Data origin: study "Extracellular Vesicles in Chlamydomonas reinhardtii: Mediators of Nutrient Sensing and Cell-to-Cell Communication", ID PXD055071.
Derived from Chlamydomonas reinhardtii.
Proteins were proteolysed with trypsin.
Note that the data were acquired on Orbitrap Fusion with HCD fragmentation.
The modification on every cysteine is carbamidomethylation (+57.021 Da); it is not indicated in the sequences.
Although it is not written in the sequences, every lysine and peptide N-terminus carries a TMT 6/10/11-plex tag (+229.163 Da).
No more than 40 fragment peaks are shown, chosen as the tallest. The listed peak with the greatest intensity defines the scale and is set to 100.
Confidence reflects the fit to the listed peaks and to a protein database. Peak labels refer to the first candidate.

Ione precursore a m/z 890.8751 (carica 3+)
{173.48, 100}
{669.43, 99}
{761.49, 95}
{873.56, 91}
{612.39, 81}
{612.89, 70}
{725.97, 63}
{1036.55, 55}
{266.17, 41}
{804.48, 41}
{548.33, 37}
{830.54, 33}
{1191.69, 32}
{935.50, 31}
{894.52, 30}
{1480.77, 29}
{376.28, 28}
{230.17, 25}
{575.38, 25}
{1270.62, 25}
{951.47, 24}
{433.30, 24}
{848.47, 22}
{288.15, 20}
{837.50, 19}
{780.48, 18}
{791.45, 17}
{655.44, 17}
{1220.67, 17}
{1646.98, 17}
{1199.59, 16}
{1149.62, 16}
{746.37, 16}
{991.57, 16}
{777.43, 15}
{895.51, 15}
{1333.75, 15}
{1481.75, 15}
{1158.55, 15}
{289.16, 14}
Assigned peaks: 376.28 (y1 +K) | 575.38 (y4 +AGA) | 791.45 (y6 +TD) | 848.47 (y7 +G) | 935.50 (y8 +S) | 1036.55 (y9 +T) | 1149.62 (y10 +I) | 1220.67 (y11 +A) | 1333.75 (y12 +I) | 612.89 (b7^2) | 669.43 (b8^2 +L) | 725.97 (b9^2 +I) | 761.49 (b10^2 +A) | 230.17 (intact tag)
Peptide matches:
#1 AKPLVEQLIAITSGTDAGAK 0.98
Elemental formula: C111[13C]12H211N26[15N]3O35 | Matched intensity: 42% | Bonds covered: 10 of 19 | Source protein: Plastid lipid-associated protein/fibrillin conserved domain-containing protein (CHLRE_07g325736v5, A0A2K3DJF7) | Neutral mass: 2669.603 Da | Order not fixed by the main ion series: A1-Q7, T15-D16, A17-A19